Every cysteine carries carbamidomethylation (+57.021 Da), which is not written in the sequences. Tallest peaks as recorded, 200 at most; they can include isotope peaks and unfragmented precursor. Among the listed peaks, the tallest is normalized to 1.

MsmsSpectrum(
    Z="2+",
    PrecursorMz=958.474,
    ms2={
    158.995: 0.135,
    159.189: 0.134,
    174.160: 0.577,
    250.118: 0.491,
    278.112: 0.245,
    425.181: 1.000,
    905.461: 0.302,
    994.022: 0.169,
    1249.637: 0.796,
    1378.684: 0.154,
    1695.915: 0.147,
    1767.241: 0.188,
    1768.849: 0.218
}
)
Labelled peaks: 425.181 [b3], 1249.637 [y13], 250.118 [a2], 905.461 [y9], 278.112 [b2], 1378.684 [y14]
Candidate: NYFLEGSSIVQTGTASNK
ID confidence: 90%
Mods: none | Intensity explained: 66% | Bonds covered: 5 of 17 | Precursor neutral mass: 1914.933 Da

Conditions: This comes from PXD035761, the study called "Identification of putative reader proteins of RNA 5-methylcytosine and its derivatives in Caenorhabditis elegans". The analysed material came from Caenorhabditis elegans. Sample conditions: material: whole worm lysate, RNA bait pulldown; time: gravid adult; medium: NGM plates with E. coli HB101. Peptides were produced with trypsin as the protease. Measured on Q Exactive. These are deconvoluted peaks, so an ion of higher charge, the precursor included, can appear at its 1+ m/z.